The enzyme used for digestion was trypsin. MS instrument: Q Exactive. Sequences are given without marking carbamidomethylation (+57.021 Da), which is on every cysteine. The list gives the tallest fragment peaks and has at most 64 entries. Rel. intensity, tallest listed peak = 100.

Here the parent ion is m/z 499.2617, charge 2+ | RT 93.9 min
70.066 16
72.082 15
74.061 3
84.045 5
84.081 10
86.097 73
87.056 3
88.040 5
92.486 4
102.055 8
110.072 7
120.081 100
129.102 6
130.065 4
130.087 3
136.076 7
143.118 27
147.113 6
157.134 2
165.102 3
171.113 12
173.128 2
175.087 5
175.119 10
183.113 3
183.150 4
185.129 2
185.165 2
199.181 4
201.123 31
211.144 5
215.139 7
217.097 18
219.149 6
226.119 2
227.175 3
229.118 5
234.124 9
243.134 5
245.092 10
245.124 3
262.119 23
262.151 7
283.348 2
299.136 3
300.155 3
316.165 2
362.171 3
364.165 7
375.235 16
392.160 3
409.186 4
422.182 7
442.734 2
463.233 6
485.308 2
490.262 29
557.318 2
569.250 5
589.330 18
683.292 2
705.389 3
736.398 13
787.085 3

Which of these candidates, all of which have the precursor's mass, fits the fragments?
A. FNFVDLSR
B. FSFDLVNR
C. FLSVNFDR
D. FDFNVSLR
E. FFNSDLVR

A.

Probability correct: 90%
Peak annotations:
72.082 Imm-V
86.097 Imm-L/I
87.056 Imm-N
88.040 Imm-D
120.081 Imm-F
173.128 int. LS-CO
175.119 y1
183.113 int. LS-H2O
201.123 int. LS
229.118 int. DL
234.124 a2
245.092 b2-NH3
245.124 y2-NH3
262.119 b2
262.151 y2
362.171 int. FVD
375.235 y3
392.160 b3-NH3
409.186 b3
490.262 y4
589.330 y5
736.398 y6